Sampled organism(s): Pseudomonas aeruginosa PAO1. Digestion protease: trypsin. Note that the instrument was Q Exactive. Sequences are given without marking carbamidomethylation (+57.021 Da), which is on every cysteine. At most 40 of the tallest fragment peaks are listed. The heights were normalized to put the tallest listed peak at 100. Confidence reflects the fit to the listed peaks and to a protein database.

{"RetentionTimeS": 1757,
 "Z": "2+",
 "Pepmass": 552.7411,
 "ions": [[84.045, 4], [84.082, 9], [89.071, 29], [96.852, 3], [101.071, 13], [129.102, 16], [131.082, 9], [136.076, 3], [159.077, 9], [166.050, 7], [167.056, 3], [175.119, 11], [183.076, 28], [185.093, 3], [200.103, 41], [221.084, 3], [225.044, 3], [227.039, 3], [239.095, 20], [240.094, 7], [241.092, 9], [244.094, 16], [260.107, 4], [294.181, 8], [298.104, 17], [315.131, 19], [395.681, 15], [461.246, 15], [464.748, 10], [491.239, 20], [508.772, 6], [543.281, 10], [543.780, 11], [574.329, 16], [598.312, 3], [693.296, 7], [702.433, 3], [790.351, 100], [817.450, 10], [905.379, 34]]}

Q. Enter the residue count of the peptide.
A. Peptide length = 10 residues.

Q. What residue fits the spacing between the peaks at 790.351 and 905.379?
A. gap=115.028; residue=aspartate (D); residue mass=115.027

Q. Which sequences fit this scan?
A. AQDPSDQGMR
ID confidence: very strong, 99%

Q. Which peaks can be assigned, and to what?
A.
84.05 immonium Q-NH3
101.07 immonium Q
175.12 y1
183.08 b2-NH3
185.09 int PS
200.10 b2
244.09 int QD
298.10 b3-NH3
315.13 b3
395.68 y7++
491.24 y4
693.30 y6
790.35 y7
905.38 y8

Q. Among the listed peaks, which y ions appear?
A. y1, y4, y6, y7 and y8.

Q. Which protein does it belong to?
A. HlyC/CorC family transporter (PA5362, Q9HTJ8), residues 208 to 217.

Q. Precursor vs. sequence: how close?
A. The m/z calculates to 552.7406, so the error is +1.0 ppm.